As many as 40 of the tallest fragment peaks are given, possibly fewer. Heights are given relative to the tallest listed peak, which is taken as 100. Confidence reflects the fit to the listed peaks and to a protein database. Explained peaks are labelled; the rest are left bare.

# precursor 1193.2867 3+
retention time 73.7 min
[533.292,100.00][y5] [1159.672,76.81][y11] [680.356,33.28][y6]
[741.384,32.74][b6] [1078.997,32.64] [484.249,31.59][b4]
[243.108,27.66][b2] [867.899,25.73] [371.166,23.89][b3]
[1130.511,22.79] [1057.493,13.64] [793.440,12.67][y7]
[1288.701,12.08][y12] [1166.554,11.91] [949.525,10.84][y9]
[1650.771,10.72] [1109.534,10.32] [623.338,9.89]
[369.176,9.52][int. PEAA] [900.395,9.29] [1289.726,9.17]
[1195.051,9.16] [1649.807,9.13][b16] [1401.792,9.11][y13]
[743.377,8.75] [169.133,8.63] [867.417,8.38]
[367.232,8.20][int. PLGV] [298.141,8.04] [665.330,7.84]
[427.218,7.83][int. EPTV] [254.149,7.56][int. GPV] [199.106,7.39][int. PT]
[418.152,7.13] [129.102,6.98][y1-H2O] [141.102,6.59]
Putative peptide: NQQLKEPEAAGPVGTEPTVETLEPLGVLFPSTTK
Confidence: highly likely, 90%
Modified residues: none
Chemical formula: C159H257N39O54
Monoisotopic mass: 3576.8563 Da
Precursor error: -5.0 ppm
Intensity explained: 66%
Source protein: DNA-directed RNA polymerase I subunit RPA34 (POLR1G, O15446)
Position in protein: 218-251
Organism: Homo sapiens
Measured neutral mass: 3576.838 Da
Order not fixed by the main ion series: N1-Q2, K5-E6, P7-E16, P17-T21, P24-L25, G26-V27, P30-K34

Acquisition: Taxonomy: Homo sapiens. The sample: strain: HEK293T; material: nuclear extract pull-down; extract: mononucleosome pull-down, in-gel digest; bait: H2AK119ub1 mononucleosome and unmodified H2A mononucleosome mixed. Cleavage enzyme: trypsin. Mass spectrometer Q Exactive, fragmentation HCD.